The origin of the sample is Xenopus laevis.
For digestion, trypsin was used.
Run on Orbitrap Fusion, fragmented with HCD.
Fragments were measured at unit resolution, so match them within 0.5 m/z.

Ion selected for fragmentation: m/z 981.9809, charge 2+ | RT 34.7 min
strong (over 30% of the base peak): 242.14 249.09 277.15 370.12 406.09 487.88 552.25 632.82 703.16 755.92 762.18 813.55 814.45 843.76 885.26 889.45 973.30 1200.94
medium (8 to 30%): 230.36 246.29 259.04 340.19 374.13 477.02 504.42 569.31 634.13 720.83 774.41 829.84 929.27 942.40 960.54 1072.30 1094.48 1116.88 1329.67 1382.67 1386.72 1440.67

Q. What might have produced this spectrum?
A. FEEVEEEEQPTEIKVK
Match confidence: firm
Next best: n/a

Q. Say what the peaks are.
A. {"y2": 246.29, "y3": 374.13, "y7": 814.45, "y8": 942.40, "y10": 1200.94, "y11": 1329.67, "y14^2": 843.76, "b2": 277.15, "b3": 406.09, "b5": 634.13, "y12-H2O": 1440.67, "y12-H2O^2": 720.83, "b2-H2O": 259.04, "a2": 249.09, "a4": 477.02, "p-H2O^2": 973.30}

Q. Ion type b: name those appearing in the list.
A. b2, b3 and b5.

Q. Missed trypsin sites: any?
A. The peptide has 1, after K14.

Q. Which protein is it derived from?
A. Nucleolar protein 58 (nop58.L, Q0P3Q8), residues 446 to 461 (other genes whose proteins hold it: 4).